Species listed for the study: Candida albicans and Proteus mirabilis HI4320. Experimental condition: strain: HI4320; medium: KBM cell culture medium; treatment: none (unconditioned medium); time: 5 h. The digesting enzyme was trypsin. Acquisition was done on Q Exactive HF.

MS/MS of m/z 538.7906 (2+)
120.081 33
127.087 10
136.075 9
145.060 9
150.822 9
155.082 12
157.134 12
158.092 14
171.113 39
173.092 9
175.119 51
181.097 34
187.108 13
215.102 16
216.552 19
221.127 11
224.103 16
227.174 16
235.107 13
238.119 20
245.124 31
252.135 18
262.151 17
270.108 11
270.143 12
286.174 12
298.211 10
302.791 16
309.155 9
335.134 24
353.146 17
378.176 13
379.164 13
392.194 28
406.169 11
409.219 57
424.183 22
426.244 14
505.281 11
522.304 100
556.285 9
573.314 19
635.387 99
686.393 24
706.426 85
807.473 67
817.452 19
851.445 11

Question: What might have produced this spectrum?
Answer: DGPTALIFSR
Estimated confidence: confident

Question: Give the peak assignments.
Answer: y4 at 522.304 | y5 at 635.387 | y6 at 706.426 | y7 at 807.473 | y3 at 409.219 | y1 at 175.119 | F immonium at 120.081 | y2-NH3 at 245.124 | y3-NH3 at 392.194 | b5-H2O at 424.183 | int PTA-H2O at 252.135 | b4-H2O at 353.146 | y2 at 262.151 | int LI at 227.174 | y1-NH3 at 158.092 | int FS at 235.107 | int GP at 155.082 | int PTA at 270.143 | int TAL at 286.174 | b3 at 270.108 | y4-NH3 at 505.281 | int GP-CO at 127.087 | int ALI at 298.211 | a2 at 145.060 | int TA at 173.092

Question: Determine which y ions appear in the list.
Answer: y1, y2, y3, y4, y5, y6 and y7.

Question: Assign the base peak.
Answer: What appears at m/z 522.304 is y4, namely the last 4 residues (IFSR), charge 1+.